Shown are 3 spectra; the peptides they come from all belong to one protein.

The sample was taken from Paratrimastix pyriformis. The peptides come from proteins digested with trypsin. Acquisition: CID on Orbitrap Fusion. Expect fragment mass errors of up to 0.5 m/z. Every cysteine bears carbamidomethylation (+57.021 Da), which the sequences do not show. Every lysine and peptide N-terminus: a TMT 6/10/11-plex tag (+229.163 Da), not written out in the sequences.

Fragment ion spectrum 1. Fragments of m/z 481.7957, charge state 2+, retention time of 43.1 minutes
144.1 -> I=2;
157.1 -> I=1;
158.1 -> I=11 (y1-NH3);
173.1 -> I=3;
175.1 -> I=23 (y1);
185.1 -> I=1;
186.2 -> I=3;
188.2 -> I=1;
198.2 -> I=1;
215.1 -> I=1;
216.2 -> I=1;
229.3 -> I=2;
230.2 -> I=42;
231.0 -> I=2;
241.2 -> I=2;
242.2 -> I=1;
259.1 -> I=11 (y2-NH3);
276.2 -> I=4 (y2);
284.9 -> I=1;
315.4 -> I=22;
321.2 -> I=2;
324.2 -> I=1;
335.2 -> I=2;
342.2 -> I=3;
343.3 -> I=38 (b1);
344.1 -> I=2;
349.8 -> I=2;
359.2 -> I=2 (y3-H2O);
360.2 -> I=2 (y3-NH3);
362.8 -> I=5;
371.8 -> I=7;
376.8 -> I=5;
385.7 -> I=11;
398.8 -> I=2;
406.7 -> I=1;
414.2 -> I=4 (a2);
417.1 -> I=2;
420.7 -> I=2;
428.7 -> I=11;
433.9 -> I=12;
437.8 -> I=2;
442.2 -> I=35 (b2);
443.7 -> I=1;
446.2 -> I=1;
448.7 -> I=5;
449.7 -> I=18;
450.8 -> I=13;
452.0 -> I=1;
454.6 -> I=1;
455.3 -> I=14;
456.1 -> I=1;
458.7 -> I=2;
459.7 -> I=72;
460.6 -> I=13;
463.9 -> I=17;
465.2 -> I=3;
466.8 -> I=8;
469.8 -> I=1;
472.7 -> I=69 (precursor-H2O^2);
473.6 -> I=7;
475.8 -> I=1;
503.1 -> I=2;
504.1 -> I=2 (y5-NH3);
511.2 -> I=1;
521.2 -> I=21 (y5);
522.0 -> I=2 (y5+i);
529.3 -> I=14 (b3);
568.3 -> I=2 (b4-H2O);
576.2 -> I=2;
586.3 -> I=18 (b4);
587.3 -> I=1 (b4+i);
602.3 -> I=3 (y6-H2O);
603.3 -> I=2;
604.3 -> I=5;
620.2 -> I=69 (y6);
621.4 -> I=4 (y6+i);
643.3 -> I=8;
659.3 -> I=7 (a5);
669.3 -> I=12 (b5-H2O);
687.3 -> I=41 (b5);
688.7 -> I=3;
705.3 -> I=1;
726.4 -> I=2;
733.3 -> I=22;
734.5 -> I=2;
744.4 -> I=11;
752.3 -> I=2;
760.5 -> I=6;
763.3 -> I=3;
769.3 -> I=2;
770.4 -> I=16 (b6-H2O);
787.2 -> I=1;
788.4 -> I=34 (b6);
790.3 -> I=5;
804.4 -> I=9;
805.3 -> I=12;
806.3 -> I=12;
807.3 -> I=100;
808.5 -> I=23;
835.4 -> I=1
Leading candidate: IVSGTTR [99%]

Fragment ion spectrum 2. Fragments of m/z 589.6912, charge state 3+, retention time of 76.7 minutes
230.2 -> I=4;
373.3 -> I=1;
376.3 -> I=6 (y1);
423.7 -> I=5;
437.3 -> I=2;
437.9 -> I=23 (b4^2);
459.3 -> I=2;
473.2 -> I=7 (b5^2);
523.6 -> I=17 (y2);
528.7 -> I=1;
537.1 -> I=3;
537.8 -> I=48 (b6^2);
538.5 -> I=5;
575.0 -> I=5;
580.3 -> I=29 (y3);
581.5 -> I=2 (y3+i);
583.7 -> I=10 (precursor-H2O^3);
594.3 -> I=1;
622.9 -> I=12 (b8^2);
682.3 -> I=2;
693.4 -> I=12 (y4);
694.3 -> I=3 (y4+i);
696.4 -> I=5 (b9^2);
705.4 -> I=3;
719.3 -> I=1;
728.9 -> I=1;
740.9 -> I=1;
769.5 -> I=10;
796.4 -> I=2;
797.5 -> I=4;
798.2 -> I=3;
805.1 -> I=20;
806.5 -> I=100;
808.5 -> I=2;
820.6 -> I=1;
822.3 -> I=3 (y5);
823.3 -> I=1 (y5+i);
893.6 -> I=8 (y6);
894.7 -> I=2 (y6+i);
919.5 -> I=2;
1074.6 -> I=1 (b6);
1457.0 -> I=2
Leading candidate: GKTEAELGFK [99%]

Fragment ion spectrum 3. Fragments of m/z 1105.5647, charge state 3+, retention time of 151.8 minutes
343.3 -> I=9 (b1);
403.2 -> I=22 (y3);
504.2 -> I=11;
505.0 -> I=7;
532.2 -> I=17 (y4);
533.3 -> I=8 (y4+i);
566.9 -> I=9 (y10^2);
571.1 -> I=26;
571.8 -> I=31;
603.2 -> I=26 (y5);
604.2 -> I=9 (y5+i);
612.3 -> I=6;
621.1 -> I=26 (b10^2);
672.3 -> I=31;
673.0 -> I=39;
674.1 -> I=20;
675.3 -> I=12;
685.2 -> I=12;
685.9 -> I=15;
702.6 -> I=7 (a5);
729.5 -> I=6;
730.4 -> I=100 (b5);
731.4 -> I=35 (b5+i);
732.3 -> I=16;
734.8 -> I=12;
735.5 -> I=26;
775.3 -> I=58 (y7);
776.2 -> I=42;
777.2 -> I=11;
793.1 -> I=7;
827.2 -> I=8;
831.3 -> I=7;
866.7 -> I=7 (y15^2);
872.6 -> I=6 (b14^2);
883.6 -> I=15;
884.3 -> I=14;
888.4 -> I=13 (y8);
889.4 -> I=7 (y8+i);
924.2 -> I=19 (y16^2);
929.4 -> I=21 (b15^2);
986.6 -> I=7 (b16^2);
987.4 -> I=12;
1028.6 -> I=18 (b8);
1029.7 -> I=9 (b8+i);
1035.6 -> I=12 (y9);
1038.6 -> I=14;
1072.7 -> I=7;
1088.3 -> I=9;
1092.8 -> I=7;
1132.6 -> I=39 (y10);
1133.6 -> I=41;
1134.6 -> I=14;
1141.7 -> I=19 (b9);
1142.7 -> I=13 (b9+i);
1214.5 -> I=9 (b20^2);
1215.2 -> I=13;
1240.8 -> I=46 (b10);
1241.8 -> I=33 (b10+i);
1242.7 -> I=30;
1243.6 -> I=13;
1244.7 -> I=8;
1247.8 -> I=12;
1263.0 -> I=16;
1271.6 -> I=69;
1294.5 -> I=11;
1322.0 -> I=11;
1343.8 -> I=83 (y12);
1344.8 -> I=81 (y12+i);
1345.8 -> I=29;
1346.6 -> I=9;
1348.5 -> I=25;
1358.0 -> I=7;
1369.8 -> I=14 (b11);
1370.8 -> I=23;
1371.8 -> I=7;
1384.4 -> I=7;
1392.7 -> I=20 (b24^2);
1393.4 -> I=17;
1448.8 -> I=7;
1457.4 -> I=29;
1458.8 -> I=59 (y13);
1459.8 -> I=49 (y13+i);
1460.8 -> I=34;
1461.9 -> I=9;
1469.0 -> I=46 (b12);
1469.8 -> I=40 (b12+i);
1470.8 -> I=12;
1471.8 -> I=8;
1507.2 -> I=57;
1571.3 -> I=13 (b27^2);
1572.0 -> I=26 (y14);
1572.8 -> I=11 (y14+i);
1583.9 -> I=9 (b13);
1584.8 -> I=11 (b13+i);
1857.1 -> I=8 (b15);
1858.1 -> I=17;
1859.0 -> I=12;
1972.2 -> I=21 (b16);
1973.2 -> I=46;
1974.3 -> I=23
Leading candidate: ITTGQPSNLVEVDCLDPNPFITAAEVER [99%]

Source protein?
Citrate lyase alpha chain (PAPYR_9652, A0ABQ8U7X2).

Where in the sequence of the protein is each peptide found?
IVSGTTR (259-265), GKTEAELGFK (481-490), ITTGQPSNLVEVDCLDPNPFITAAEVER (606-633).

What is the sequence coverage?
Coverage by residue: 45 of 1005 (4%).